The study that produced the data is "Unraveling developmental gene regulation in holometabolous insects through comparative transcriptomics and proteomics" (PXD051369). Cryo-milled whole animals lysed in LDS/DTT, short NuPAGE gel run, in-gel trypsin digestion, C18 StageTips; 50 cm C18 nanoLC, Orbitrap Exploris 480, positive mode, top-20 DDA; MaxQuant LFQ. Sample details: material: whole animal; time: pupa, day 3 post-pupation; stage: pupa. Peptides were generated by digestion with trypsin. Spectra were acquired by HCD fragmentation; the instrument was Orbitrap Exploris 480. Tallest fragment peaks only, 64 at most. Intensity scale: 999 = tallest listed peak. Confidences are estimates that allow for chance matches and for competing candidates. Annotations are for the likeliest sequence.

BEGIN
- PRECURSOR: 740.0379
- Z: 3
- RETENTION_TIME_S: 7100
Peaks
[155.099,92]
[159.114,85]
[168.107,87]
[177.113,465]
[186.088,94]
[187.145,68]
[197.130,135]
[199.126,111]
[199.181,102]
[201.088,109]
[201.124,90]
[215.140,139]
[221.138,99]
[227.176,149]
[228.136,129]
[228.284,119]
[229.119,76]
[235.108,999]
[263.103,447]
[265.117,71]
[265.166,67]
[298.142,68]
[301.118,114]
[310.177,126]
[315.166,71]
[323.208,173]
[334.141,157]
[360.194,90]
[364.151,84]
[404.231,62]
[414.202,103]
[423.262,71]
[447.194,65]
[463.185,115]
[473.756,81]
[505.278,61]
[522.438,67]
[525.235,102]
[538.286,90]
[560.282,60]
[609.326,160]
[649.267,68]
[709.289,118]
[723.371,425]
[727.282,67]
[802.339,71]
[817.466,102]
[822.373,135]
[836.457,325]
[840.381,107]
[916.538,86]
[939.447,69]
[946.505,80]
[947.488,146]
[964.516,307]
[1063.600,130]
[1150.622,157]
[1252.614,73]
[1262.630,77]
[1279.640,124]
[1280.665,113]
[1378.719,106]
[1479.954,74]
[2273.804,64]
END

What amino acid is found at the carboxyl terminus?
Lysine, written K.

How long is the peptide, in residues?
A total of 19 residues.

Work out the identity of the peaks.
y2 +YK 310.177 | y3 +L 423.262 | y4 +D 538.286 | y5 +A 609.326 | y6 +N 723.371 | y7 +I 836.457 | y8 +Q 964.516 | y10 +SV 1150.622 | y11 +E 1279.640 | y12 +V 1378.719 | b2 +DF 263.103 | b3 +A 334.141 | b4 +E 463.185 | b7 +YTL 840.381 | b8 +V 939.447 | y8-H2O 946.505 | y8-NH3 947.488 | y8-H2O 2+ 473.756 | y11-NH3 1262.630 | b6-H2O 709.289 | b7-H2O 822.373 | a2 235.108 | int. NA 186.088 | int. TL-CO 187.145 | int. TL-H2O 197.130 | int. AE 201.088 | int. VE-CO 201.124 | int. TL 215.140 | int. VQ 228.136 | int. VE 229.119 | int. YT 265.117 | int. NAD 301.118 | int. SVQ 315.166 | int. AEY 364.151 | int. INAD 414.202

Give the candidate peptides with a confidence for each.
DFAEYTLVESVQINADLYK
Assignment confidence: 99%

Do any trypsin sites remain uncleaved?
No missed sites.

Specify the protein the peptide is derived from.
Apolipophorins (A0A8R2AHC4), residues 1734 to 1752 (shared; other genes: 2).

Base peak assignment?
Identity of m/z 235.108: a2 - the first 2 residues (DF), charge 1+, minus CO.

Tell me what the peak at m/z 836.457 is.
What appears at m/z 836.457 is y7, namely the last 7 residues (INADLYK), charge 1+.